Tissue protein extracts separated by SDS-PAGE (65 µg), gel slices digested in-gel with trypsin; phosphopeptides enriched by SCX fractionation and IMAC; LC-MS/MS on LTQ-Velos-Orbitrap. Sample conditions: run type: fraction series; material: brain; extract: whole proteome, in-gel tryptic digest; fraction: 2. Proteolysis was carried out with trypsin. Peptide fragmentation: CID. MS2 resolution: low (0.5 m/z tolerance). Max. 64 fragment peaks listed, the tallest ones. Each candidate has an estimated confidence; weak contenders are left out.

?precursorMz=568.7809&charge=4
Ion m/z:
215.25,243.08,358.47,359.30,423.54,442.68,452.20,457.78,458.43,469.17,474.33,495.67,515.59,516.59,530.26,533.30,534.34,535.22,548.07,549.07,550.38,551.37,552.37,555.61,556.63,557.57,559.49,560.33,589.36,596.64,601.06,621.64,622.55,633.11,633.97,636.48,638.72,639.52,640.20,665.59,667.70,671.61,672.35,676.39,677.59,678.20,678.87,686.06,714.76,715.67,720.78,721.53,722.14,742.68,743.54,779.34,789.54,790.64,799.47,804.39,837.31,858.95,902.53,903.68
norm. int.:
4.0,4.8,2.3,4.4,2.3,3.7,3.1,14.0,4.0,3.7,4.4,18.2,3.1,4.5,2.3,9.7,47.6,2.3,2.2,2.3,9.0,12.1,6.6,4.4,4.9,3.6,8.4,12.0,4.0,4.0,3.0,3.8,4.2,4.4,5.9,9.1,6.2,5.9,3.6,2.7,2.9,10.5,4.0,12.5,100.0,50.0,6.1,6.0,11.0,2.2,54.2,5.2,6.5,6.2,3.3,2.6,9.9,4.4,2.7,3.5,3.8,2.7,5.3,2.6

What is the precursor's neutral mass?
M = (m/z − 1.00728) × 4 = 2271.094 Da.

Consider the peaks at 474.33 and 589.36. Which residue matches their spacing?
The spacing comes out at 115.03. That corresponds to aspartate (D), residue mass 115.03.

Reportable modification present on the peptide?
No.

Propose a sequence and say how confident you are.
IEDQAPQHSQHVLLSDDSPR (secure, 99%)

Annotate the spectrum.
a2+ 215.25, b2+ 243.08, y3+ 359.30, b12+++ 457.78, y4+ 474.33, b13+++ 495.67, b14+++ 533.30, y5+ 589.36, y11++ 633.97, b11++ 636.48, y18-H2O+++ 671.61, y6+ 676.39, y12++ or y18+++ 677.59, y19-H2O+++ or y19-NH3+++ 714.76, y19+++ 720.78, y7+ 789.54, y7+ iso1 790.64